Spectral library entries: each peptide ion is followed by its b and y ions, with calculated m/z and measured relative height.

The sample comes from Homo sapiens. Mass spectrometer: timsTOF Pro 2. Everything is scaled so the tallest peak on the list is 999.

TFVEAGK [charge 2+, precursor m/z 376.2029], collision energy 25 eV
<204.134, 999> "y2"
<275.171, 428> "y3"
<404.214, 814> "y4"
<503.282, 856> "y5"
<650.351, 328> "y6"

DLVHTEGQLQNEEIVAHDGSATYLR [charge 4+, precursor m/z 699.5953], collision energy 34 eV
<229.118, 95> "b2"
<288.203, 37> "y2"
<328.187, 72> "b3"
<348.172, 36> "b6²⁺"
<376.682, 75> "b7²⁺"
<440.712, 212> "b8²⁺"
<441.719, 75> "y8²⁺"
<451.266, 102> "y3"
<465.246, 240> "b4"
<497.254, 131> "b9²⁺"
<510.249, 250> "y9²⁺"
<545.767, 373> "y10²⁺"
<552.314, 106> "y4"
<561.283, 95> "b10²⁺"
<566.293, 209> "b5"
<595.302, 476> "y11²⁺"
<618.304, 80> "b11²⁺"
<623.351, 126> "y5"
<651.844, 462> "y12²⁺"
<682.826, 184> "b12²⁺"
<695.336, 229> "b6"
<710.383, 100> "y6"
<716.365, 551> "y13²⁺"
<752.357, 265> "b7"
<767.405, 193> "y7"
<780.886, 393> "y14²⁺"
<803.889, 33> "b14²⁺"
<837.908, 890> "y15²⁺"
<853.423, 104> "b15²⁺"
<880.416, 999> "b8"
<882.432, 407> "y8"
<901.937, 336> "y16²⁺"
<958.479, 181> "y17²⁺"
<993.500, 250> "b9"
<1014.985, 53> "b18²⁺"
<1019.490, 180> "y9"
<1022.508, 26> "y18²⁺"
<1090.528, 198> "y10"
<1121.559, 95> "b10"
<1122.530, 49> "b21²⁺"
<1189.596, 102> "y11"
<1302.680, 75> "y12"
<1364.644, 33> "b12"
<1431.723, 27> "y13"

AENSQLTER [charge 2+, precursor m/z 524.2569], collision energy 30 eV
<201.087, 157> "b2"
<304.162, 333> "y2"
<315.130, 23> "b3"
<402.162, 246> "b4"
<405.209, 479> "y3"
<518.293, 999> "y4"
<530.221, 25> "b5"
<643.305, 27> "b6"
<646.352, 579> "y5"
<733.384, 586> "y6"
<744.352, 32> "b7"
<847.427, 648> "y7"
<976.469, 87> "y8"

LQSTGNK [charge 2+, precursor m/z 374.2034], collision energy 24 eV
<242.150, 308> "b2"
<261.156, 148> "y2"
<318.177, 728> "y3"
<419.225, 617> "y4"
<487.251, 370> "b5"
<506.257, 308> "y5"
<634.315, 999> "y6"

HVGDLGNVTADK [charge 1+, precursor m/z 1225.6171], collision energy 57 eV
<294.156, 83> "b3"
<409.183, 338> "b4"
<434.225, 172> "y4"
<522.267, 400> "b5"
<533.293, 214> "y5"
<579.289, 165> "b6"
<647.336, 96> "y6"
<693.331, 441> "b7"
<704.357, 434> "y7"
<792.400, 999> "b8"
<817.441, 758> "y8"
<893.448, 269> "b9"
<932.468, 138> "y9"
<964.485, 262> "b10"
<989.490, 338> "y10"
<1079.512, 282> "b11"
<1088.558, 76> "y11"

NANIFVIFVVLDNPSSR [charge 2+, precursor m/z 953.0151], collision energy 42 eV
<300.130, 397> "b3"
<413.214, 881> "b4"
<446.236, 294> "y4"
<560.279, 338> "y5"
<560.283, 397> "b5"
<659.351, 838> "b6"
<675.306, 999> "y6"
<772.435, 661> "b7"
<788.390, 896> "y7"
<887.458, 455> "y8"
<919.504, 147> "b8"
<986.527, 162> "y9"
<1018.572, 470> "b9"
<1133.595, 338> "y10"
<1246.679, 294> "y11"

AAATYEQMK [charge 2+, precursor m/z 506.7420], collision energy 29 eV
<278.153, 102> "y2"
<315.166, 409> "b4"
<406.212, 197> "y3"
<535.254, 354> "y4"
<698.318, 999> "y5"
<799.365, 841> "y6"
<870.403, 787> "y7"
<941.440, 283> "y8"

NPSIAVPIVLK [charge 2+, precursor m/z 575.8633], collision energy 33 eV
<212.103, 190> "b2"
<260.197, 157> "y2"
<299.135, 109> "b3"
<359.265, 299> "y3"
<412.219, 180> "b4"
<472.349, 32> "y4"
<483.256, 218> "b5"
<569.402, 999> "y5"
<582.325, 141> "b6"
<668.471, 212> "y6"
<739.508, 312> "y7"
<792.461, 132> "b8"
<852.592, 138> "y8"
<891.530, 67> "b9"
<939.624, 106> "y9"

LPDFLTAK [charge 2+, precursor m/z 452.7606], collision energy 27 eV
<218.150, 185> "y2"
<319.198, 455> "y3"
<326.171, 236> "b3"
<432.282, 196> "y4"
<473.239, 370> "b4"
<579.350, 623> "y5"
<586.324, 146> "b5"
<687.371, 118> "b6"
<694.377, 971> "y6"
<791.430, 999> "y7"

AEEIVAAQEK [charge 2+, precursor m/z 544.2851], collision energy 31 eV
<201.087, 248> "b2"
<276.155, 346> "y2"
<330.130, 418> "b3"
<404.214, 457> "y3"
<443.214, 313> "b4"
<475.251, 620> "y4"
<542.282, 157> "b5"
<546.288, 679> "y5"
<645.357, 999> "y6"
<758.441, 470> "y7"
<887.483, 163> "y8"
<1016.526, 72> "y9"

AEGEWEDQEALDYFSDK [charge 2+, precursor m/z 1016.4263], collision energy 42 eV
<201.087, 263> "b2"
<262.140, 736> "y2"
<349.172, 911> "y3"
<387.151, 362> "b4"
<496.240, 538> "y4"
<573.230, 362> "b5"
<659.304, 637> "y5"
<702.273, 472> "b6"
<774.330, 999> "y6"
<817.300, 241> "b7"
<887.415, 406> "y7"
<945.358, 516> "b8"
<958.452, 571> "y8"
<1074.401, 318> "b9"
<1087.494, 132> "y9"
<1145.438, 637> "b10"
<1215.553, 132> "y10"
<1258.522, 670> "b11"
<1330.580, 230> "y11"